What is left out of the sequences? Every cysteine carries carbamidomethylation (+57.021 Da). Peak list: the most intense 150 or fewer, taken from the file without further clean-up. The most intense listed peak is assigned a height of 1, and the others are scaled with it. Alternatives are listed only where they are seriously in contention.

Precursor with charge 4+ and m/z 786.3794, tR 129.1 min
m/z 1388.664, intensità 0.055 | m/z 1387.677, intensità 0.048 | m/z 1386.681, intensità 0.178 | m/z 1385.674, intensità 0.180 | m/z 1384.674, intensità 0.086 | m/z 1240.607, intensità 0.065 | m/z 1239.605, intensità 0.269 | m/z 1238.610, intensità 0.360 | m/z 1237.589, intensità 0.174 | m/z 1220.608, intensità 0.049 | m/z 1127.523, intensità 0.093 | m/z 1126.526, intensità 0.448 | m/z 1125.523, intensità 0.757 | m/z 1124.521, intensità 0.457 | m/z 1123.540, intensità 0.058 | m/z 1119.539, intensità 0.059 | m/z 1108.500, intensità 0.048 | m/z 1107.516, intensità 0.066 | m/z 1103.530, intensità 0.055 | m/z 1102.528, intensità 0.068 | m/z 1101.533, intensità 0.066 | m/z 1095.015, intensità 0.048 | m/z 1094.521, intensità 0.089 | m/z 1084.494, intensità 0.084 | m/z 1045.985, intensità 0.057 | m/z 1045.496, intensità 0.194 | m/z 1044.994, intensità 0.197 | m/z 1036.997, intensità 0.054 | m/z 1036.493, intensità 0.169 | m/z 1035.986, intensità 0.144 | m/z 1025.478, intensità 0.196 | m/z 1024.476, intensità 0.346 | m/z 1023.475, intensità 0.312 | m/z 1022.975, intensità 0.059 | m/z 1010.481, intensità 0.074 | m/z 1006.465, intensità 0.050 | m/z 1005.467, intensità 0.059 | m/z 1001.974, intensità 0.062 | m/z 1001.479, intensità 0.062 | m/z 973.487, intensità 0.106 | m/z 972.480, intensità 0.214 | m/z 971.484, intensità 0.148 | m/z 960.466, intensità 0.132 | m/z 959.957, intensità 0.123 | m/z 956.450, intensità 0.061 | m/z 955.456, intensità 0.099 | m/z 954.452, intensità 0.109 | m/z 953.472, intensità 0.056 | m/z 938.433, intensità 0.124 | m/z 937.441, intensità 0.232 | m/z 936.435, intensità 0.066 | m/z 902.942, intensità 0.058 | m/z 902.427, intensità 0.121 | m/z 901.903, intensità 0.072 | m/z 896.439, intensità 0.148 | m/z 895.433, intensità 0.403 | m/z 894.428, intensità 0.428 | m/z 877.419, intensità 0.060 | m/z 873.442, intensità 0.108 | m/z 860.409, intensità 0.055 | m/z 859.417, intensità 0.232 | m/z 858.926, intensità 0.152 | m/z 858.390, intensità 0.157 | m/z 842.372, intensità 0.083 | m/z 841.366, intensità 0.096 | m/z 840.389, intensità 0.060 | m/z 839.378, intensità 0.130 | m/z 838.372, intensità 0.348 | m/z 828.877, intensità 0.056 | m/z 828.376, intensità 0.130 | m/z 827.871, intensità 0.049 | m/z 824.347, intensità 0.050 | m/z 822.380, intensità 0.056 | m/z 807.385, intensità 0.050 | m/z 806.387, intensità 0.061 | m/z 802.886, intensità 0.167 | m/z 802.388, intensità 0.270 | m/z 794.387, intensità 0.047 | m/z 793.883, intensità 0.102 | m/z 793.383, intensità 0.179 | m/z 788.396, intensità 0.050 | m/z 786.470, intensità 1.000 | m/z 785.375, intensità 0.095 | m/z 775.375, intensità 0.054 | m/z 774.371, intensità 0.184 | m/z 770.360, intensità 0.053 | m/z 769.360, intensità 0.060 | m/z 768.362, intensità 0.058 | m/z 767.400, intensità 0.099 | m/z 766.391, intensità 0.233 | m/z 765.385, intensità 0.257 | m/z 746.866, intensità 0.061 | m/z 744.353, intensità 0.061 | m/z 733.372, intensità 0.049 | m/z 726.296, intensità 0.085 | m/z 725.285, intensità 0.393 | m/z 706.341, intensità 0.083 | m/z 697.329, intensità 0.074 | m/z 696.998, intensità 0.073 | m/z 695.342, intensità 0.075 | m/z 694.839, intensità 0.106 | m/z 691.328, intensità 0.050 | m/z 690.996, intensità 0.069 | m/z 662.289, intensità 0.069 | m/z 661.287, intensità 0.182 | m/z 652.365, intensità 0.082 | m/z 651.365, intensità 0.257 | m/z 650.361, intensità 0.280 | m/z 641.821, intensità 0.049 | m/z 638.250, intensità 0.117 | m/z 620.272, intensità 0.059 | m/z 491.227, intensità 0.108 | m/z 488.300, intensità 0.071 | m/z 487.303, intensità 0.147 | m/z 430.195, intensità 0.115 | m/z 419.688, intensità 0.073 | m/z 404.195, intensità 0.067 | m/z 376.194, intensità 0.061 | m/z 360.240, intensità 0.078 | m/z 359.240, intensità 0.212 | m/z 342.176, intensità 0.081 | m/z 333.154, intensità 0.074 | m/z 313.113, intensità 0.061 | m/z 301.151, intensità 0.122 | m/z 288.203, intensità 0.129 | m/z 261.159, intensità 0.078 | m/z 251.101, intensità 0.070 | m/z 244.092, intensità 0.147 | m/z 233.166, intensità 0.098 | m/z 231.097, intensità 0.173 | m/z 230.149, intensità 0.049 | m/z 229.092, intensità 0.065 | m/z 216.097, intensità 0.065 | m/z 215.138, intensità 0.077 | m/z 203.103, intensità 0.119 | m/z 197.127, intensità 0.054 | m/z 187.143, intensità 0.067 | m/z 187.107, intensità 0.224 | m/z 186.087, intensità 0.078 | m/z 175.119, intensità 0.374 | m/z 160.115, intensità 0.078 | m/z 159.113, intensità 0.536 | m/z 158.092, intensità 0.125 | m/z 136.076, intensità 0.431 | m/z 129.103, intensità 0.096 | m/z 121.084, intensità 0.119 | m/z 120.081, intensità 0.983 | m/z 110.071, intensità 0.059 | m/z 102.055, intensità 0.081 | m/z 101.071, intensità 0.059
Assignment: (-17.03)-QIHEEEIRELQSQISDTSVVLSM(+15.99)DNSR
Chance of being right: 98%
Modified residues: cyclisation to pyroglutamate on the N-terminus and oxidation on M23 | Precursor error: +0.0 ppm | Backbone bonds with an ion: 13 of 26 | Organism: Mus musculus | Measured neutral mass: 3141.488 Da | Residues the ladder does not order: Q1-E4, E6-Q11, S12-Q13, S15-D16, S18-V19, M23-D24, N25-S26
Identified fragments: 175.119 is y1, 376.194 is y3, 638.250 is y5, 725.285 is y6, 838.372 is y7, 419.688 is y7^2+, 937.441 is y8, 1123.540 is y10, 491.227 is b4, 620.272 is b5, 1388.664 is b11, 694.839 is b11^2+, 802.388 is b13^2+, 858.926 is b14^2+, 959.957 is b16^2+, 1010.481 is b17^2+, 158.092 is y1-NH3, 661.287 is y6-CH4SO, 774.371 is y7-CH4SO, 873.442 is y8-CH4SO, 1001.479 is b8-NH3, 793.383 is b13-H2O^2+, 1044.994 is b18-H2O^2+, 1094.521 is b19-H2O^2+, 197.127 is a2, 101.071 is imm. Q, 102.055 is imm. E, 110.071 is imm. H, 662.289 is y6-CH4SO isotope, 695.342 is b11^2+ isotope, 775.375 is y7-CH4SO isotope, 793.883 is b13-H2O^2+ isotope, 794.387 is b13-H2O^2+ 2nd isotope, 802.886 is b13^2+ isotope, 839.378 is y7 isotope, 840.389 is y7 2nd isotope, 960.466 is b16^2+ isotope, 1045.496 is b18-H2O^2+ isotope, 1095.015 is b19-H2O^2+ isotope
Likely interfering peptide: SVNESLNNLFITEEDYQALR, charge 3, m/z 785.72; its peaks: 187.107 is b2, 288.203 is y2, 301.151 is b3, 359.240 is y3, 430.195 is b4, 650.361 is y5, 744.353 is b7, 765.385 is y6, 858.390 is b8, 894.428 is y7, 971.484 is b9, 1023.475 is y8, 1124.521 is y9, 1384.674 is y11

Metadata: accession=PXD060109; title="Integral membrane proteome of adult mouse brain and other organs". Sample from Mus musculus. Sample details: genotype: wild type; material: bladder; extract: integral membrane fraction (carbonate-extracted); time: adult. Peptides were generated by digestion with trypsin.